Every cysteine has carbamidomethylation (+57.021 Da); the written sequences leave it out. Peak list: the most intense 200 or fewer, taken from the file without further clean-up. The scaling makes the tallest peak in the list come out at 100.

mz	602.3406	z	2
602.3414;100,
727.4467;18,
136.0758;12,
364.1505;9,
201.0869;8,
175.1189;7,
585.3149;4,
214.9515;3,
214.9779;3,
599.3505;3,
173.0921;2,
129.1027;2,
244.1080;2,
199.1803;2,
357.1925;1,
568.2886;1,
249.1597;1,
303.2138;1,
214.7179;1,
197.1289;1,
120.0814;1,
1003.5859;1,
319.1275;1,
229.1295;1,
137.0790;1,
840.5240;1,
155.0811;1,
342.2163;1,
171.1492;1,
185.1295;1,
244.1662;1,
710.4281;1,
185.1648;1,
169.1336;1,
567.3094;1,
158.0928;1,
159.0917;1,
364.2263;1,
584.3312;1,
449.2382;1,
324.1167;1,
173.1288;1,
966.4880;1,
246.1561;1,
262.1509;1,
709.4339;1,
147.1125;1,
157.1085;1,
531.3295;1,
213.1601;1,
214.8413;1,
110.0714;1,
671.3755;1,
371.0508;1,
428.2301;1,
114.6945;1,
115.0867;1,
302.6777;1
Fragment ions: y1 = 147.1125 | y2 = 303.2138 | y4 = 531.3295 | y6 = 727.4467 | y6²⁺ = 364.2263 | y7 = 840.5240 | y8 = 1003.5859 | b2 = 201.0869 | b3 = 364.1505 | y1-H2O = 129.1027 | y6-H2O = 709.4339 | a2 = 173.0921 | precursor²⁺ = 602.3414 | int PV-CO = 169.1336 | int VI-CO = 185.1648 | int PV = 197.1289 | int VI = 213.1601 | imm(Y) = 136.0758 | imm(Y) iso1 = 137.0790
Peptide: AEYLPVIDRK - very high, 99%
Modified residues: none; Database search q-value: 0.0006; Taxon: Brachypodium distachyon; Observed mass: 1202.667 Da; Order not fixed by the main ion series: A1-E2, P5-V6, I7-D8

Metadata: Sample source (organism): Brachypodium distachyon. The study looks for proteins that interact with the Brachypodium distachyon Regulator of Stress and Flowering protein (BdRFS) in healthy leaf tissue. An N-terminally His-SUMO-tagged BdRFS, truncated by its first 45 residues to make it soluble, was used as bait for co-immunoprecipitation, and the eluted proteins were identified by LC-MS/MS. Sample details: material: leaf; health: healthy; extract: co-immunoprecipitation eluate, in-gel trypsin digest. Digestion protease: trypsin. These spectra were measured on Q Exactive HF. Multiply charged fragments may be listed at their singly charged m/z, since the data were charge-deconvoluted.